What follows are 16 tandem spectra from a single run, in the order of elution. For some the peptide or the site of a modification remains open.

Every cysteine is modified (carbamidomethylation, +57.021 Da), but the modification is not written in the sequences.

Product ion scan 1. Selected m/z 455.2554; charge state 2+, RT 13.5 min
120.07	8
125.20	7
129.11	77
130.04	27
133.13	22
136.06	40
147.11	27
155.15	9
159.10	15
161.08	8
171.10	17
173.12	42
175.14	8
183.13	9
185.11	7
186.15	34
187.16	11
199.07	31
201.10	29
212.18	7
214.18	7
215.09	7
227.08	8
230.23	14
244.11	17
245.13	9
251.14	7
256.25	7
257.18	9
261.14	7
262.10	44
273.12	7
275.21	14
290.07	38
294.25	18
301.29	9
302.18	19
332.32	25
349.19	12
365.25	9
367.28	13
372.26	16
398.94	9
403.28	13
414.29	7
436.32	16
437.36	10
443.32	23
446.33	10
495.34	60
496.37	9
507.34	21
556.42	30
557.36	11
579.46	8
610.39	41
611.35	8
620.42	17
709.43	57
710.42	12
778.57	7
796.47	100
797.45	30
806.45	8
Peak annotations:
imm(F): 120.07
y1-H2O: 129.11
y1: 147.11
a2: 173.12
b2-H2O: 183.13
b2: 201.10
b3: 302.18
precursor-H2O^2+: 446.33
y4: 495.34
y4 13C: 496.37
y6: 709.43
y6 13C: 710.42
Proposed peptides:
#1 SLTLNFSK: 0.40

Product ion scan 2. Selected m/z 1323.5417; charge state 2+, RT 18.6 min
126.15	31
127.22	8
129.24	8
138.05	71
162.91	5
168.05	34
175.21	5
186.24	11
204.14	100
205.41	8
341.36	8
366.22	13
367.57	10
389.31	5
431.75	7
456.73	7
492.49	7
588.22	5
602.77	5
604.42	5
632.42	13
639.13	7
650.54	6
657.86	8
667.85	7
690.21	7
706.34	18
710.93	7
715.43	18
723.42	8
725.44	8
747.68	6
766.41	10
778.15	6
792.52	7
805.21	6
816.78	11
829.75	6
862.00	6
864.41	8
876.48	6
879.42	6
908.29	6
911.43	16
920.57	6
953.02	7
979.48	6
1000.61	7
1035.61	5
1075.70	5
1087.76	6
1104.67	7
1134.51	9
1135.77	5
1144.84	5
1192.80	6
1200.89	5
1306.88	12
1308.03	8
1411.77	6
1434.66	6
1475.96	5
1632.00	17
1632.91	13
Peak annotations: none made
Proposed peptides: none found

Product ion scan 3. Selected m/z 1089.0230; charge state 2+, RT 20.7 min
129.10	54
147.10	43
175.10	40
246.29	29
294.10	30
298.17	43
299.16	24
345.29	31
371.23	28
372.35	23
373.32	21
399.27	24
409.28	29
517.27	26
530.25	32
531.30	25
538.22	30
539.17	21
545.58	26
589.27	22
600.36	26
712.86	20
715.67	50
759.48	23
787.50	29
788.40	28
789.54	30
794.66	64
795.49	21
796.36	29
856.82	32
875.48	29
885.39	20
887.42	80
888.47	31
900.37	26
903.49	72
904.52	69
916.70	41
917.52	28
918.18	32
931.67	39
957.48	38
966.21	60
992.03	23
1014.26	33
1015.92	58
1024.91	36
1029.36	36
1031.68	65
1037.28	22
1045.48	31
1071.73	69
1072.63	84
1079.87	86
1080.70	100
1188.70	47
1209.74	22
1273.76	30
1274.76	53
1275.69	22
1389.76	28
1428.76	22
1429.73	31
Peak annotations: none made
Proposed peptides: not identified

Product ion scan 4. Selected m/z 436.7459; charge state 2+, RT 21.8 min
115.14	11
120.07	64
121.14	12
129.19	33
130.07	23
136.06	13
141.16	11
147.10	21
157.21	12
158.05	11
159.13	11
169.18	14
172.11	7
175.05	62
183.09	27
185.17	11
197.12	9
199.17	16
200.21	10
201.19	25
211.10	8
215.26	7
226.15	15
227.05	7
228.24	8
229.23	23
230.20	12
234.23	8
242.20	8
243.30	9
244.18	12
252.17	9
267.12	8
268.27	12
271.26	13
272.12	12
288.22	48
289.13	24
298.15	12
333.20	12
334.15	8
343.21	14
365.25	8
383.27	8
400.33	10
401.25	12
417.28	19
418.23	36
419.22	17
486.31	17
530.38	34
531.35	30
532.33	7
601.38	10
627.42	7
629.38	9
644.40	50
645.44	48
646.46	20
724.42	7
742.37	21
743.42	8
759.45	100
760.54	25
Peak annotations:
y1: 175.05
a2: 201.19
b2-H2O: 211.10
b2: 229.23
y3-NH3: 401.25
y3: 418.23
y4: 531.35
y4 13C: 532.33
y5-NH3: 627.42
y5: 644.40
y6-NH3: 742.37
y6-NH3 13C: 743.42
y6: 759.45
y6 13C: 760.54
Proposed peptides:
#1 IDIIENR: 0.98
PTMs: none | Molecular formula: C37H65N11O13 | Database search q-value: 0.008

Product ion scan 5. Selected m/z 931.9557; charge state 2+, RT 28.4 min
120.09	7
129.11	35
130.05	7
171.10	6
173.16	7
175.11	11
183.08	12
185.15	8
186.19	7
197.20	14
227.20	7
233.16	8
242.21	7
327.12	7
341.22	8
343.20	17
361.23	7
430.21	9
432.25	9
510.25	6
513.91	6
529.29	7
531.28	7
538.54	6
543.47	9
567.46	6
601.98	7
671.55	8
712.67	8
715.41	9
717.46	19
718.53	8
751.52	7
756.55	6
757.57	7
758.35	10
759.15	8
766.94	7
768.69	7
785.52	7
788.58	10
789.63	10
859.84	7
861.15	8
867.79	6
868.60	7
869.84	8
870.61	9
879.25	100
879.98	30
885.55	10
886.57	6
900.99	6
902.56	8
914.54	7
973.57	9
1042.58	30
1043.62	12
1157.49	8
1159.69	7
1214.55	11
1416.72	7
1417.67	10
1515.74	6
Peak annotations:
y1: 175.11
a2: 233.16
y3: 343.20
y12-H2O^2+: 671.55
y6: 758.35
y8: 973.57
y10: 1159.69
a11: 1214.55
Proposed peptides:
#1 FIDQSISVNTHYDPAR: 0.75

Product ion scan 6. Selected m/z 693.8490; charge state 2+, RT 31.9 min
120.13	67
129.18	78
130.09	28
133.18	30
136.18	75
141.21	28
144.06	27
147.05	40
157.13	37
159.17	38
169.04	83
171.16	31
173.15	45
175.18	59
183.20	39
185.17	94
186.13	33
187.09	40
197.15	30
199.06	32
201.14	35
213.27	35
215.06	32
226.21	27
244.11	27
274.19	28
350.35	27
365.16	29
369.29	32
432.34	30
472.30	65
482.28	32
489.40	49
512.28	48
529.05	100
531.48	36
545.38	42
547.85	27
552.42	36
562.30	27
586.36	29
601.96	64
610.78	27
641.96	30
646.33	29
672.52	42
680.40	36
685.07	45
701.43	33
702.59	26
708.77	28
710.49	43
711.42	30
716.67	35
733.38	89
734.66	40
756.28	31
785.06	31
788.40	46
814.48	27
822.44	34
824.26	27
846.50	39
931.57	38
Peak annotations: none made
Proposed peptides: no reliable match

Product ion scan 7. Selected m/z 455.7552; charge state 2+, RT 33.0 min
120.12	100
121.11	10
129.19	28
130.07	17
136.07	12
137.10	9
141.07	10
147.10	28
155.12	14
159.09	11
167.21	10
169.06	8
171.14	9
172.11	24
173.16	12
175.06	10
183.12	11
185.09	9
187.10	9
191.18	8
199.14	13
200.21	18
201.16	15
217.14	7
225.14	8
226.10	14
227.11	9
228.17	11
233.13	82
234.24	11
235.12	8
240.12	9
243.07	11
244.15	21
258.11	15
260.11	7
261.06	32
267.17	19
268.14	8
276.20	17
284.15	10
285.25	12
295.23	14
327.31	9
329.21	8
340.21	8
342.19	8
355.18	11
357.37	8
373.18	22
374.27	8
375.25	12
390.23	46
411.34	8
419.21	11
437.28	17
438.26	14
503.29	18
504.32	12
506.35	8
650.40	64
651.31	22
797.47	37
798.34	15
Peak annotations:
imm(F): 120.12
y1: 147.10
a2: 233.13
b2: 261.06
y2: 276.20
y3-NH3: 373.18
y3-NH3 13C: 374.27
y3: 390.23
y4: 503.29
y5: 650.40
y5 13C: 651.31
y6: 797.47
y6 13C: 798.34
Proposed peptides:
#1 IFFINEK: 0.98
PTMs: none | Molecular formula: C45H67N9O11 | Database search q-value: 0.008

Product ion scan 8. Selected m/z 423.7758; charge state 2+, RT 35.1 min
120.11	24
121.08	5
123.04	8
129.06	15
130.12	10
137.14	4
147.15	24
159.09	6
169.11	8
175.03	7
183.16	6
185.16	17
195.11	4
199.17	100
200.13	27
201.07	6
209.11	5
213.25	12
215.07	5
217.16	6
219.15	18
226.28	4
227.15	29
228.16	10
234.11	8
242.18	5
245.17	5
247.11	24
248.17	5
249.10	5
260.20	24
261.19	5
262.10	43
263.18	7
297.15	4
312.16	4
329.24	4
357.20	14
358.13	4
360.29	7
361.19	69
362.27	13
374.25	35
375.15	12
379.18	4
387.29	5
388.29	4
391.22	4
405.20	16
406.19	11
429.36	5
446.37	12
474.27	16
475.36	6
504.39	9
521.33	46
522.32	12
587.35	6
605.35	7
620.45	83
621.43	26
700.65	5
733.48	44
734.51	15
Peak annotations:
imm(F): 120.11
y1-H2O: 129.06
y1: 147.15
a2: 199.17
b2-H2O: 209.11
b2: 227.15
y2-H2O: 242.18
y2: 260.20
y3-NH3: 357.20
y3-NH3 13C: 358.13
y3: 374.25
y3 13C: 375.15
y4: 521.33
y4 13C: 522.32
b5: 587.35
y5: 620.45
y5 13C: 621.43
y6: 733.48
y6 13C: 734.51
Proposed peptides:
#1 ILVFNIK: 0.95
PTMs: none | Molecular formula: C42H71N9O9 | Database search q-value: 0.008

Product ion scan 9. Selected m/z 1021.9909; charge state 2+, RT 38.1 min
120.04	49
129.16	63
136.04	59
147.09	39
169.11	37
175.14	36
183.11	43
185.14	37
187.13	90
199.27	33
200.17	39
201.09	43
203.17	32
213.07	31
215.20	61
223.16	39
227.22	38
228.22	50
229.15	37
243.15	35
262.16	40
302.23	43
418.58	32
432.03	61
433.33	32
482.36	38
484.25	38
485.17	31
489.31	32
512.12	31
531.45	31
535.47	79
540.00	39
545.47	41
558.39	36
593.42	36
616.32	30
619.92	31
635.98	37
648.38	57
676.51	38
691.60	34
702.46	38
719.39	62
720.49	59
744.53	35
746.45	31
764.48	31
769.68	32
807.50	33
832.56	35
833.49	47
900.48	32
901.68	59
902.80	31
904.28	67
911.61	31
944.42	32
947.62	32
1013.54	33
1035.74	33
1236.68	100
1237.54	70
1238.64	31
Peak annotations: none made
Proposed peptides: unknown

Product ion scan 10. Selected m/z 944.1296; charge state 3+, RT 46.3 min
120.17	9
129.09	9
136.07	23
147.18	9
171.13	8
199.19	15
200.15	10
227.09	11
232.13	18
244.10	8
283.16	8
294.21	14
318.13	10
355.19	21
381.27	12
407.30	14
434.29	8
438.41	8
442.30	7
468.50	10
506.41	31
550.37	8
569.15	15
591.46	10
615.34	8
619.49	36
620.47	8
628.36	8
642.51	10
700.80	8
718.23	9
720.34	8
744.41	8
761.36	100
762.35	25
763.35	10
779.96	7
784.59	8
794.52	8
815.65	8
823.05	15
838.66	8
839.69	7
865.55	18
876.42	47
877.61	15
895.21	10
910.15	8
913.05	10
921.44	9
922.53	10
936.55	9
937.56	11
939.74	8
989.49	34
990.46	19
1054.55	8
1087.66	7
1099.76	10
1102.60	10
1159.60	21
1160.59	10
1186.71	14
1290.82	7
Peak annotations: none made
Proposed peptides: none found

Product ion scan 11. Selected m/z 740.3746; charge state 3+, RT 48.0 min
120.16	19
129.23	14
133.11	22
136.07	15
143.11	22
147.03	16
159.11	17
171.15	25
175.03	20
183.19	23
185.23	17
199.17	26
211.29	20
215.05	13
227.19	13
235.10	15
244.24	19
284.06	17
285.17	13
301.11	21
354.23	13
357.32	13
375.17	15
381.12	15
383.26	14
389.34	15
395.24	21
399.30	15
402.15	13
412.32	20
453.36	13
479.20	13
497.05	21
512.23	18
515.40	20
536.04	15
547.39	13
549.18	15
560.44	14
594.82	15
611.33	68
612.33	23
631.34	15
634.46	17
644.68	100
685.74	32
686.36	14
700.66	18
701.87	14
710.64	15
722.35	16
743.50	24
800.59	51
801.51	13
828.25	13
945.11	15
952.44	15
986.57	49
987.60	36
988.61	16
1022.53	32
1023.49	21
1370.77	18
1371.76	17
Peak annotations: none made
Proposed peptides: not identified

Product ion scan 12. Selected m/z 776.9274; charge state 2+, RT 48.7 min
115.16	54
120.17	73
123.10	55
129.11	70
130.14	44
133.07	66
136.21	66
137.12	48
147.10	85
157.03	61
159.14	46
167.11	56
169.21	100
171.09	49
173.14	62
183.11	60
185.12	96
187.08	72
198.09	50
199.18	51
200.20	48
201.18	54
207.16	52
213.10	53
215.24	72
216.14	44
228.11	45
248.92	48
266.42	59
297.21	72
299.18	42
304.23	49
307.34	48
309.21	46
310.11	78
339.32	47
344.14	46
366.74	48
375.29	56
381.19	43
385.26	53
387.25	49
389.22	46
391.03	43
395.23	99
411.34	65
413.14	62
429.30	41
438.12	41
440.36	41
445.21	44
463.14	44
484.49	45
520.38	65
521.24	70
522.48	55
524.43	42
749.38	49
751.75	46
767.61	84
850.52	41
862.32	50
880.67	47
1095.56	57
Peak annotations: none made
Proposed peptides: no reliable match

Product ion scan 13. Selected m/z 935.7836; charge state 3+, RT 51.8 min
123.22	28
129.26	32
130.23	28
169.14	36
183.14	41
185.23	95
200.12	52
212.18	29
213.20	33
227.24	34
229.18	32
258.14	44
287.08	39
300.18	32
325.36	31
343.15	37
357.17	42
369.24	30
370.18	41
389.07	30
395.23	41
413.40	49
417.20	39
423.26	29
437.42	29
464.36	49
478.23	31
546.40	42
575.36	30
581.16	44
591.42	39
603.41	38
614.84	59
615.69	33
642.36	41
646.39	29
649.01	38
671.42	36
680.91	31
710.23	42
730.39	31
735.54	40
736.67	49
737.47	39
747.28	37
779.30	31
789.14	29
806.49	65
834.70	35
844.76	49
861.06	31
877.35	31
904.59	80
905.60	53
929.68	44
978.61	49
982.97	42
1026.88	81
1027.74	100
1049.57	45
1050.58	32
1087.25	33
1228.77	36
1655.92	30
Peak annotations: none made
Proposed peptides: unassigned

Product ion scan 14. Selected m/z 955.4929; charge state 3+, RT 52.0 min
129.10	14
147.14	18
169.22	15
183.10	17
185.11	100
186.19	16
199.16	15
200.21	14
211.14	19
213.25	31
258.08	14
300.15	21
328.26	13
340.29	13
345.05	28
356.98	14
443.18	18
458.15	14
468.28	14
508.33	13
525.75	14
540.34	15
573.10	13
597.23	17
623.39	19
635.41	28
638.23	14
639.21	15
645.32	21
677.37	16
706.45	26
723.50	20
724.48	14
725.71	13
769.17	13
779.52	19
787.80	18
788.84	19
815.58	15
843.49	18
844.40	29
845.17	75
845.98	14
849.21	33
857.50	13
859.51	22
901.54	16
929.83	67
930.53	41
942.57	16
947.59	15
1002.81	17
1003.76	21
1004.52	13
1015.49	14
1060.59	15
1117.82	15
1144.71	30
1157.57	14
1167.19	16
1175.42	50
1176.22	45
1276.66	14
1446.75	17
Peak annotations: none made
Proposed peptides: unidentified

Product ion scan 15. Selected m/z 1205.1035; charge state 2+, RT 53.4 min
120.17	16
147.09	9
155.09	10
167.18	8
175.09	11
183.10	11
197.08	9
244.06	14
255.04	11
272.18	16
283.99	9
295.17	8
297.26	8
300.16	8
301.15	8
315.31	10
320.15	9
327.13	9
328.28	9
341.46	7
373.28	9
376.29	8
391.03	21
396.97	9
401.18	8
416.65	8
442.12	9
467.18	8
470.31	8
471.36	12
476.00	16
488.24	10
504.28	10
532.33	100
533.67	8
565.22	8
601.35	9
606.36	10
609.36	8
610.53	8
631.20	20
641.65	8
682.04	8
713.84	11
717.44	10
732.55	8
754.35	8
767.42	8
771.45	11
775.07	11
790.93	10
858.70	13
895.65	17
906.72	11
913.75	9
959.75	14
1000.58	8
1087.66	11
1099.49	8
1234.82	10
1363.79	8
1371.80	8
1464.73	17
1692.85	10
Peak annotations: none made
Proposed peptides: no reliable match

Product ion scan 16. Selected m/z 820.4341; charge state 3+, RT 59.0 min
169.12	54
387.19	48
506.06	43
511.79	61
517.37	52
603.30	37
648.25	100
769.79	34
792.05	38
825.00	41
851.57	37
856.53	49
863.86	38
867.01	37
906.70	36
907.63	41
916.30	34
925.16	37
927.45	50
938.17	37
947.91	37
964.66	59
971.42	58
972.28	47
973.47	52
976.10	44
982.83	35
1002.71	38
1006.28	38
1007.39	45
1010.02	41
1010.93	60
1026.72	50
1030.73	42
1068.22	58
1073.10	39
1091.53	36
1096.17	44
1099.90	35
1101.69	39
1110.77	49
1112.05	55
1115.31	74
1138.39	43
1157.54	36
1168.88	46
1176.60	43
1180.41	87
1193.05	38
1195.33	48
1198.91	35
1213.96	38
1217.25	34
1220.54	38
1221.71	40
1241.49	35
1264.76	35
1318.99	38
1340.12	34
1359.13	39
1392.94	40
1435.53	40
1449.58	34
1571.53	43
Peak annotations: none made
Proposed peptides: unidentified

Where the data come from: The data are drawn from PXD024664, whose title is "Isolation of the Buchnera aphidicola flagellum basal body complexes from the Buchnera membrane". The sample material stems from Buchnera aphidicola str. APS (Acyrthosiphon pisum). Tests a procedure to isolate flagellum basal body complexes from the membrane of the aphid endosymbiont Buchnera aphidicola. Samples were taken at five successive purification steps (lysate, pH 10, first spin, third spin, final pellet) and analysed by proteomics to follow the enrichment of flagellum-related proteins. Protease used: trypsin. These spectra were measured on Orbitrap Fusion. Fragments were measured at unit resolution, so match them within 0.5 m/z.